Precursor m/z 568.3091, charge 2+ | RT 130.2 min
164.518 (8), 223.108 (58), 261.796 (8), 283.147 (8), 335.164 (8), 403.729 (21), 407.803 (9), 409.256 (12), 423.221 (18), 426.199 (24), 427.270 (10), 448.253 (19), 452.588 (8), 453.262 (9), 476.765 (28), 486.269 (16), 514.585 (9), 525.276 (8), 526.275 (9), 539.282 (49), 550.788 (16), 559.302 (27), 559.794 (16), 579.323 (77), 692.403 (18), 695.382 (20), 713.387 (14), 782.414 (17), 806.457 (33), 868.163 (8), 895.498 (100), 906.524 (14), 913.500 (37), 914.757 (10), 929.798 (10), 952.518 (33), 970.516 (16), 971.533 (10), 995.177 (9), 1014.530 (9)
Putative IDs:
* ETVNLRSLGF - very high, 99%
Formula: C50H82N14O16 | Theoretical neutral mass: 1134.6033 Da | Error: +0.3 ppm | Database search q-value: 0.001 | Species: Homo sapiens
Peak identities: 223.108 y2, 403.729 y7(2+), 423.221 y4, 426.199 b4-H2O, 448.253 b8-H2O(2+), 453.262 y8(2+), 476.765 b9-H2O(2+), 539.282 b5-H2O, 559.302 precursor-H2O(2+), 559.794 precursor-NH3(2+), 579.323 y5, 692.403 y6, 695.382 b6-H2O, 713.387 b6, 782.414 b7-H2O, 806.457 y7, 895.498 b8-H2O, 913.500 b8, 952.518 b9-H2O, 970.516 b9

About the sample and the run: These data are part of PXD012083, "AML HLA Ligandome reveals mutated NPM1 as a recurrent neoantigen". The sample was prepared from Homo sapiens. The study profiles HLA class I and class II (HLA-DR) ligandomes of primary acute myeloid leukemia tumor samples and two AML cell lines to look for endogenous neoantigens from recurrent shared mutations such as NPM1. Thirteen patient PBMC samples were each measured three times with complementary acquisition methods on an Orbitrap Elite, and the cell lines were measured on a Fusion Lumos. Experimental condition: material: peripheral blood mononuclear cells; clinical group: acute myeloid leukemia; extract: HLA-bound peptides (immunoprecipitation). The peptides were measured without protease digestion. Precursor fragmentation: CID.